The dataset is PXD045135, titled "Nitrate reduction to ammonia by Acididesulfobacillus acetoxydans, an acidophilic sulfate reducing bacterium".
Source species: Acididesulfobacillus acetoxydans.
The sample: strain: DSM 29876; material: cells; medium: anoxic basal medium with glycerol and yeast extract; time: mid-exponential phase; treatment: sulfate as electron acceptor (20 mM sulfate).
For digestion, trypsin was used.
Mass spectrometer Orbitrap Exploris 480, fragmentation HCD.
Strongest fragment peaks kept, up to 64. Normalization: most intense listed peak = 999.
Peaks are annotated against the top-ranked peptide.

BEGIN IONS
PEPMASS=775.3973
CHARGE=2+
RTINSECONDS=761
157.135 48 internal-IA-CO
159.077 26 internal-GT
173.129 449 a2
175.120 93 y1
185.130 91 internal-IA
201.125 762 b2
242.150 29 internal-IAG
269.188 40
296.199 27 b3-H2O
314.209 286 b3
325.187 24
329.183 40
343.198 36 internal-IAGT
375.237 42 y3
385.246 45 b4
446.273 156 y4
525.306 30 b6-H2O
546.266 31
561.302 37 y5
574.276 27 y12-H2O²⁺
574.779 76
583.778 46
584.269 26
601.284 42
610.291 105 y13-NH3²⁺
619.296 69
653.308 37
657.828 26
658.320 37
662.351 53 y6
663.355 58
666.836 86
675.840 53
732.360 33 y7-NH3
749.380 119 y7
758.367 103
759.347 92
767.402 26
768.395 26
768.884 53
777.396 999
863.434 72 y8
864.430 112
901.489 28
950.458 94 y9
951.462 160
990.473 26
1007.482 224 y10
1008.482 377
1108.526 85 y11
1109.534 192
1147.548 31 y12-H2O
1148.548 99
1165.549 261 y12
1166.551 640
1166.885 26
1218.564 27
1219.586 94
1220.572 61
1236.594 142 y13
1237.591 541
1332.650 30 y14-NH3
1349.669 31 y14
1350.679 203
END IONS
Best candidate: TVIAGTGSNSTDASIR
How sure: confident, 99%
PTMs: none
Chemical formula: C62H108N20O26
Precursor mass error: +3.7 ppm
Bond coverage: 13 of 15
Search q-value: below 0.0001
Protein match: 4-hydroxy-tetrahydrodipicolinate synthase (dapA, A0A8S0X6H2)
Protein's organism: Acididesulfobacillus acetoxydans
Measured neutral mass: 1548.780 Da